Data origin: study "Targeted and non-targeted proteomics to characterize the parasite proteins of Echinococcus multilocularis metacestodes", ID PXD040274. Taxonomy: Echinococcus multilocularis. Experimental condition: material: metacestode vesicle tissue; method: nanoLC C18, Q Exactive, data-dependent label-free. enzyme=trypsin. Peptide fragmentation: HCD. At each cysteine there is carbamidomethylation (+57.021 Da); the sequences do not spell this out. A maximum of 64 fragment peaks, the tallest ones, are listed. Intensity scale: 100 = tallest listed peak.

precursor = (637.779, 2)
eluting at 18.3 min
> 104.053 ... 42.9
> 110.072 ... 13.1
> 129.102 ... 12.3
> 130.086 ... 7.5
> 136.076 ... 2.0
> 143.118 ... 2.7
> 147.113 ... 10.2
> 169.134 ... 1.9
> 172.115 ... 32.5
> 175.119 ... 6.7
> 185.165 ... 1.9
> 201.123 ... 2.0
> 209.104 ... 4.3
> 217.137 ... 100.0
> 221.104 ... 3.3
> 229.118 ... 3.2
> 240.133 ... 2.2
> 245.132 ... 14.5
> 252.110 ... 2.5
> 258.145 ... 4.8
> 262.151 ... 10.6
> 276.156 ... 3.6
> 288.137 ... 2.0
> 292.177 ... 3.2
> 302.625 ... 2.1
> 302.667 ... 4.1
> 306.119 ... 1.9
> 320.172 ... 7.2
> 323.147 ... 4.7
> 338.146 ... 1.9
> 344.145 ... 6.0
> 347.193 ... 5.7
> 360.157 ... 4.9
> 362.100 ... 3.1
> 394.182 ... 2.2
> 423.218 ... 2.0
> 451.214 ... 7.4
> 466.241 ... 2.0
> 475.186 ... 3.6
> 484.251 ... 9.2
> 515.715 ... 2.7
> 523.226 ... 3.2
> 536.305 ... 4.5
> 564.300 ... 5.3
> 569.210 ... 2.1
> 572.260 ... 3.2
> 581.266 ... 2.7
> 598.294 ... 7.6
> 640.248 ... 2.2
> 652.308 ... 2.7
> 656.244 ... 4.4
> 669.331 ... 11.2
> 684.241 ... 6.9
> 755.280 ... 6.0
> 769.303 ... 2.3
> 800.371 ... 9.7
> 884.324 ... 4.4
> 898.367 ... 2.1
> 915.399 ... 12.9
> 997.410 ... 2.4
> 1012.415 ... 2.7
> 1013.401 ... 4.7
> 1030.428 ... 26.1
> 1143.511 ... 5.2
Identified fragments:
- a2+, 217.137
- immonium M, 104.053
- y9+, 1030.428
- b2+, 245.132
- immonium H, 110.072
- y8+, 915.399
- y1-H2O+, 129.102
- y6+, 669.331
- y1+, 147.113
- y7+, 800.371
- y4+, 484.251
- y5+, 598.294
- y1-NH3+, 130.086
- int. LDD, 344.145
- y3+, 347.193
- y10+, 1143.511
- b3+, 360.157
- y2-H2O+, 258.145
- int. ANH, 323.147
- y9-NH3+, 1013.401
- int. HA, 209.104
- b4+, 475.186
- y2+, 276.156
- int. LD, 229.118
- y10++, 572.260
- int. DDM, 362.100
- y9-H2O+, 1012.415
- y9++, 515.715
- y6-NH3+, 652.308
- y5-NH3+, 581.266
- int. NH, 252.110
- int. ANHA, 394.182
- y8-NH3+, 898.367
- int. LD-CO, 201.123
- y4-H2O+, 466.241
- int. HAE, 338.146
Shortlist:
  MLDDMANHAEK (confidence 0.99)
Matched intensity: 72% | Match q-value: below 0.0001 | Precursor neutral mass: 1273.543 Da | Order not fixed by the main ion series: none